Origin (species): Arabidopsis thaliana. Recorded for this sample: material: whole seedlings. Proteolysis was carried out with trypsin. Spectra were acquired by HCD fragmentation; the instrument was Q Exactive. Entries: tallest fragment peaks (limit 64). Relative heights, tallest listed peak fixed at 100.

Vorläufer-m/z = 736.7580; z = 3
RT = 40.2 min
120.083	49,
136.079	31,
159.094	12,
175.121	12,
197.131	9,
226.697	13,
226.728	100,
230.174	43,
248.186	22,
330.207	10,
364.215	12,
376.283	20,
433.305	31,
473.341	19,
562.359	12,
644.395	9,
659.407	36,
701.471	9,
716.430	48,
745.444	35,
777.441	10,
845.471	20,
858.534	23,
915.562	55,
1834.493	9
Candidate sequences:
- (tmt)-VDISTIGITSFEGPEGK(tmt) (very high, 99%)
PTMs: a TMT 6/10/11-plex tag on the N-terminus and a TMT 6/10/11-plex tag on K17
Calculated mass: 2207.2091 Da
Error: +19.5 ppm
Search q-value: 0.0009
Order taken from the database: V1-S4, I8-F11, P14-E15
Peak assignments:
m/z 120.083: Imm-F
m/z 230.174: tag ion
m/z 330.207: y4 2+
m/z 376.283: y1
m/z 433.305: y2
m/z 644.395: b4
m/z 659.407: y4
m/z 716.430: y5
m/z 745.444: b5
m/z 845.471: y6
m/z 858.534: b6
m/z 915.562: b7